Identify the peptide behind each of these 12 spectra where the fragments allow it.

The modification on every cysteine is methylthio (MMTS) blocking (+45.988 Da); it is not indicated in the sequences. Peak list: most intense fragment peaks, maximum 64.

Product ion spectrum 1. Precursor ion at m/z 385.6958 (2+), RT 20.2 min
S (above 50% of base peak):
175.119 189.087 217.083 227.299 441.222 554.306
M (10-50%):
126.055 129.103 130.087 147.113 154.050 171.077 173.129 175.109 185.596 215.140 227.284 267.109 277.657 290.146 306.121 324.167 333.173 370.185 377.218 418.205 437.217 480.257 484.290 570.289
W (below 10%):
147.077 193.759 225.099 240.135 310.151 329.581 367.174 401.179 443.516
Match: unassigned

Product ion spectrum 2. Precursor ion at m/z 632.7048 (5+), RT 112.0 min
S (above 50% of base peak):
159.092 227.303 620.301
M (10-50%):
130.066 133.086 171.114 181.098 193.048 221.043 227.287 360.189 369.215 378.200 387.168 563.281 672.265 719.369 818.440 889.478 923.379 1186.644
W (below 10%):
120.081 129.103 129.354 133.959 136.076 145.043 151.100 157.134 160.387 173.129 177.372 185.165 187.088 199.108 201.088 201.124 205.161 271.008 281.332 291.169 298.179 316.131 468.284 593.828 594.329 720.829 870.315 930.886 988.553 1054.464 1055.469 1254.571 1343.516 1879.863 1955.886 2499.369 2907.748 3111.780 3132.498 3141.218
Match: ACTVLGDHGGEGMSLWEALPTVAVVGGQSSGK
How sure: high, 90%
Alternatives: none in contention
Share of listed intensity explained: 64%; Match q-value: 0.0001; Residues the ladder does not order: A1-C2, T3-A18, P20-T21, G27-Q28, S30-K32
Peak assignments: 291.169 [y3], 378.200 [y4], 563.281 [y6], 620.301 [y7], 719.369 [y8], 360.189 [y8(2+)], 818.440 [y9], 889.478 [y10], 988.553 [y11], 1186.644 [y13], 593.828 [y13(2+)], 221.043 [b2], 930.886 [b18(2+)], 129.103 [y1-18], 1343.516 [b14-18], 672.265 [b14-18(2+)], 193.048 [a2], 171.114 [internal LG], 173.129 [internal TV-28], 181.098 [internal PT-18], 199.108 [internal PT], 201.088 [internal EA], 201.124 [internal TV], 298.179 [internal PTV], 316.131 [internal WE], 369.215 [internal PTVA], 387.168 [internal WEA], 468.284 [internal PTVAV], 159.092 [immonium W]

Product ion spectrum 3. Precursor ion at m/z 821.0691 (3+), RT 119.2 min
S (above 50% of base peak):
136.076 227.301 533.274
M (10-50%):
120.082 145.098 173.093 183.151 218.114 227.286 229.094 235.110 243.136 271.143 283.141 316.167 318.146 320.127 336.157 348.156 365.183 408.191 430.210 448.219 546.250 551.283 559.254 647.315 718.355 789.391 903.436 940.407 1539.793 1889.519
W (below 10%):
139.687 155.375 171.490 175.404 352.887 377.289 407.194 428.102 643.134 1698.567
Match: unknown

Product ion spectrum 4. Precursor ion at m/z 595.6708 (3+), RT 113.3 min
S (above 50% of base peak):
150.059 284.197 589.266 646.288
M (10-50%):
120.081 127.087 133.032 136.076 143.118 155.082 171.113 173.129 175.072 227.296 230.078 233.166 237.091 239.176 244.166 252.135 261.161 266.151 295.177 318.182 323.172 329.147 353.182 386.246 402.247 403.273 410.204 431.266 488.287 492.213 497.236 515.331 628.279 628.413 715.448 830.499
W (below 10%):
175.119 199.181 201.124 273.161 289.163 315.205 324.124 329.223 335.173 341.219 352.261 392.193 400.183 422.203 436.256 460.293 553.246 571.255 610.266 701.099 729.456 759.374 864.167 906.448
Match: DNVAIIDLTTTSILAPK
How sure: high, 85%
Alternatives: none in contention
Share of listed intensity explained: 8%; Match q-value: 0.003; Residues the ladder does not order: D1-N2, I5-T9, S12-L14, P16-K17
Peak assignments: 244.166 [y2], 315.205 [y3], 628.413 [y6], 729.456 [y7], 830.499 [y8], 230.078 [b2], 329.147 [b3], 400.183 [b4]

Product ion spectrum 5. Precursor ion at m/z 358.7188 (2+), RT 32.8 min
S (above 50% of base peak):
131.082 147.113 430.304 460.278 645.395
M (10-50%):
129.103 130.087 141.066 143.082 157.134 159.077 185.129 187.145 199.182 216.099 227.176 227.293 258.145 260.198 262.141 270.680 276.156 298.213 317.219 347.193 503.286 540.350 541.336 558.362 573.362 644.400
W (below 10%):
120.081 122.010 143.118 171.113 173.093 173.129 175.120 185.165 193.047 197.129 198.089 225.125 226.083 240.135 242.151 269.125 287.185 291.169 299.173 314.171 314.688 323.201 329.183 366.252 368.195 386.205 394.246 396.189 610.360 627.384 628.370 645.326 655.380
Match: ASQLGLK
How sure: high, 95%
Alternatives: none in contention
Share of listed intensity explained: 56%; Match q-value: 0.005; Residues the ladder does not order: none
Peak assignments: 147.113 [y1], 260.198 [y2], 317.219 [y3], 430.304 [y4], 558.362 [y5], 645.395 [y6], 323.201 [y6(2+)], 159.077 [b2], 129.103 [y1-18], 130.087 [y1-17], 541.336 [y5-17], 627.384 [y6-18], 628.370 [y6-17], 314.688 [y6-17(2+)], 141.066 [b2-18], 269.125 [b3-18], 131.082 [a2], 143.118 [internal LG-28], 171.113 [internal LG], 198.089 [internal SQ-18], 216.099 [internal SQ], 242.151 [internal QL], 299.173 [internal QLG], 329.183 [internal SQL], 386.205 [internal SQLG]

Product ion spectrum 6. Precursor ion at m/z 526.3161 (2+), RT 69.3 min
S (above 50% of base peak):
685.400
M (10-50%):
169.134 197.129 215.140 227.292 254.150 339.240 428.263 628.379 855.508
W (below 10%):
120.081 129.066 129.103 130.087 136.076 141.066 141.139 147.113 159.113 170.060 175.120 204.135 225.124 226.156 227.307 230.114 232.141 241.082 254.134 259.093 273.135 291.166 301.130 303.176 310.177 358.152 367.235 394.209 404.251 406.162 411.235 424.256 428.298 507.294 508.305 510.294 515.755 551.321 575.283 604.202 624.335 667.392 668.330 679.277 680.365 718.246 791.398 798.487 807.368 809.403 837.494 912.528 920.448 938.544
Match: no reliable match

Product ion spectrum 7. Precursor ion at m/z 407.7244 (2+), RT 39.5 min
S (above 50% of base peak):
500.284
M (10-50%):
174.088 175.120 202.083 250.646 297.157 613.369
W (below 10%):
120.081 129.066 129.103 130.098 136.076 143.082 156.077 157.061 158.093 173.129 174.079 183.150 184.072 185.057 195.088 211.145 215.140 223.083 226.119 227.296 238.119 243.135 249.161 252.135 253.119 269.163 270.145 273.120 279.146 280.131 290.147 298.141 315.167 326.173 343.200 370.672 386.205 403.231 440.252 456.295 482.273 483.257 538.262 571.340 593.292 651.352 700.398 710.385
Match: NSIPLDR
How sure: high, 95%
Alternatives: none in contention
Share of listed intensity explained: 76%; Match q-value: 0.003; Residues the ladder does not order: none
Peak assignments: 175.120 [y1], 290.147 [y2], 403.231 [y3], 500.284 [y4], 250.646 [y4(2+)], 613.369 [y5], 700.398 [y6], 202.083 [b2], 315.167 [b3], 158.093 [y1-17], 273.120 [y2-17], 386.205 [y3-17], 482.273 [y4-18], 483.257 [y4-17], 184.072 [b2-18], 185.057 [b2-17], 297.157 [b3-18], 298.141 [b3-17], 174.088 [a2], 183.150 [internal IP-28], 211.145 [internal IP], 326.173 [internal PLD]

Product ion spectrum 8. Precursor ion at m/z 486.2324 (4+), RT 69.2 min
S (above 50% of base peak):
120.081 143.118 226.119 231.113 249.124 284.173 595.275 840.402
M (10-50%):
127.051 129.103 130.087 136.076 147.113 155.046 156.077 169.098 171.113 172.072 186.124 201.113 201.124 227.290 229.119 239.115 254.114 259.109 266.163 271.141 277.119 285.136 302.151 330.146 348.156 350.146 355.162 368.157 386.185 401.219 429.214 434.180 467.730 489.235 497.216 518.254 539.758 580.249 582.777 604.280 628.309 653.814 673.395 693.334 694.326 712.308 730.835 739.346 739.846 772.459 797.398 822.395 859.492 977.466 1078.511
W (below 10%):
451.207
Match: unknown

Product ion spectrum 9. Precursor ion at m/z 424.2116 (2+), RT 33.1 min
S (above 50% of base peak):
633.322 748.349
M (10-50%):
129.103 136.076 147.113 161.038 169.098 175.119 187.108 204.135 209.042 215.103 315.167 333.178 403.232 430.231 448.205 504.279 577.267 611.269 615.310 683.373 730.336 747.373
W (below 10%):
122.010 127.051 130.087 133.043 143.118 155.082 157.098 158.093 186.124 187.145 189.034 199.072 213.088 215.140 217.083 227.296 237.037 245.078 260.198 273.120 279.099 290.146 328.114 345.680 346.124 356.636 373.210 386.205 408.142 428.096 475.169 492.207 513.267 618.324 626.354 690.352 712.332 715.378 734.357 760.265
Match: VDETLDR
How sure: high, 95%
Alternatives: none in contention
Share of listed intensity explained: 44%; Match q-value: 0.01; Residues the ladder does not order: none
Peak assignments: 175.119 [y1], 290.146 [y2], 403.232 [y3], 504.279 [y4], 633.322 [y5], 748.349 [y6], 215.103 [b2], 158.093 [y1-17], 273.120 [y2-17], 386.205 [y3-17], 615.310 [y5-18], 730.336 [y6-18], 187.108 [a2], 187.145 [internal TL-28], 215.140 [internal TL], 217.083 [internal DE-28], 245.078 [internal DE], 328.114 [internal DET-18], 346.124 [internal DET]

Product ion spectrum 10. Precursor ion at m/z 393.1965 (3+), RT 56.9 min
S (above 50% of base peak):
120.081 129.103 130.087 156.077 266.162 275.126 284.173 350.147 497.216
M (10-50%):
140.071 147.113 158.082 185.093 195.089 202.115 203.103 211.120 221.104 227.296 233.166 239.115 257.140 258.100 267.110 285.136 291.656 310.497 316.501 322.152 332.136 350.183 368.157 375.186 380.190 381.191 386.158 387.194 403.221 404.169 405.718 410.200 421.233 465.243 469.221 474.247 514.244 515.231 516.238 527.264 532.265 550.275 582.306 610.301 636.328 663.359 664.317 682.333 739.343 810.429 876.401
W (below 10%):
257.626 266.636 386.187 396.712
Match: unidentified

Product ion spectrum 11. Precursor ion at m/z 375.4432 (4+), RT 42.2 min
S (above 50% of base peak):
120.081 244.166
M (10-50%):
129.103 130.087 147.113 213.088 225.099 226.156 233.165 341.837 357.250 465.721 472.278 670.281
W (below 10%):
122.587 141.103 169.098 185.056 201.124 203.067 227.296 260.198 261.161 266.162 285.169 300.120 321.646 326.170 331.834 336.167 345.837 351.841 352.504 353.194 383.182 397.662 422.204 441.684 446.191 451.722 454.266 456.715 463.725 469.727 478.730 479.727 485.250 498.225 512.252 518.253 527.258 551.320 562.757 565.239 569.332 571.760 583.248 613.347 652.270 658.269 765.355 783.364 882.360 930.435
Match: unassigned

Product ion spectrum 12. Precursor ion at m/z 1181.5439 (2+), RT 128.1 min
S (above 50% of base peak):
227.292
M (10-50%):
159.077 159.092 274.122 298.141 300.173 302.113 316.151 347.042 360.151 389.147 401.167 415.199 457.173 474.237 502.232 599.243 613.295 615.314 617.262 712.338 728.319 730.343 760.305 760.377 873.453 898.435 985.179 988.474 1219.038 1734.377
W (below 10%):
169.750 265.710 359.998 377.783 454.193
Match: none found

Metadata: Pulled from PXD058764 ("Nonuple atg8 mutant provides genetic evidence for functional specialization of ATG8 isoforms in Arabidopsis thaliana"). The analysed material came from Arabidopsis thaliana. Seedlings in ½ MS or nitrogen-free ½ MS overnight, 50 µM biotin 1 h; streptavidin pull-down, on-bead trypsin digestion; nanoLC C18 120 min gradient, Orbitrap Exploris 480 DDA with FAIMS (CV −45/−60/−75 V). Sample conditions: strain: Col-0; material: seedlings, 7-day-old; extract: streptavidin pull-down of biotinylated proteins, on-bead trypsin digest. The peptides come from proteins digested with trypsin. The measurements used Orbitrap Exploris 480 as the mass spectrometer and HCD for fragmentation.